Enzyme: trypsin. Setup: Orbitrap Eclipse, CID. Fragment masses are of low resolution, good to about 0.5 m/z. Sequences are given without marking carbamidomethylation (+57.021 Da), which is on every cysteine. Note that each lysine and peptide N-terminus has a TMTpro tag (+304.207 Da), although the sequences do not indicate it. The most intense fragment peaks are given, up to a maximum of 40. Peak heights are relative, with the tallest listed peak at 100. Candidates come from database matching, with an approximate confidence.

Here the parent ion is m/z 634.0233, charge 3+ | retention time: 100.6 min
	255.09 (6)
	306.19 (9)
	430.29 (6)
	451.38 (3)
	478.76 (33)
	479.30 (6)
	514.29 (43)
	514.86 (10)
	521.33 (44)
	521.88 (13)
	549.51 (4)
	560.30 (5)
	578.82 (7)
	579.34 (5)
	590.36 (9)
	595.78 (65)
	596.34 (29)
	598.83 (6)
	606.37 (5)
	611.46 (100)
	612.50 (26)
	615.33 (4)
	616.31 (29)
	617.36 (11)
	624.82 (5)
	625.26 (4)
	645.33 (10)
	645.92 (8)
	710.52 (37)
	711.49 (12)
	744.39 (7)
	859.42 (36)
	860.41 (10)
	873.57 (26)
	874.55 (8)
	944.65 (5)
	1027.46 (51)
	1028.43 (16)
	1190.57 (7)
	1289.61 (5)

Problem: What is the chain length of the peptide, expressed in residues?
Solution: The peptide has 13 residues.

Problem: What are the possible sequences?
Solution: YFEDPAYVPLLLR
Probability: 99%
Other possibilities: none close

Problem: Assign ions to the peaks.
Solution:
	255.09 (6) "unassigned"
	306.19 (9) "y5++"
	430.29 (6) "b4++"
	451.38 (3) "unassigned"
	478.76 (33) "b5++"
	479.30 (6) "unassigned"
	514.29 (43) "y4 or b6++"
	514.86 (10) "unassigned"
	521.33 (44) "y9++"
	521.88 (13) "unassigned"
	549.51 (4) "unassigned"
	560.30 (5) "unassigned"
	578.82 (7) "y10++"
	579.34 (5) "unassigned"
	590.36 (9) "unassigned"
	595.78 (65) "b7++"
	596.34 (29) "unassigned"
	598.83 (6) "unassigned"
	606.37 (5) "unassigned"
	611.46 (100) "y5"
	612.50 (26) "y5 iso1"
	615.33 (4) "b2"
	616.31 (29) "unassigned"
	617.36 (11) "unassigned"
	624.82 (5) "unassigned"
	625.26 (4) "unassigned"
	645.33 (10) "b8++"
	645.92 (8) "unassigned"
	710.52 (37) "y6"
	711.49 (12) "y6 iso1"
	744.39 (7) "b3"
	859.42 (36) "b4"
	860.41 (10) "b4 iso1"
	873.57 (26) "y7"
	874.55 (8) "y7 iso1"
	944.65 (5) "y8"
	1027.46 (51) "b6"
	1028.43 (16) "b6 iso1"
	1190.57 (7) "b7"
	1289.61 (5) "b8"

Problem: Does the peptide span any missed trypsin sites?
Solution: Count: 0.

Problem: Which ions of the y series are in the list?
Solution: y5, y6, y7, y8, y9 and y10.

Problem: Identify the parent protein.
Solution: Monomeric sarcosine oxidase (soxA, A0A291Q364), residues 56 to 68.

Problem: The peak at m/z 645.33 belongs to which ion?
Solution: The annotation at m/z 645.33 is b8++, which stands for the first 8 residues (YFEDPAYV), charge 2+.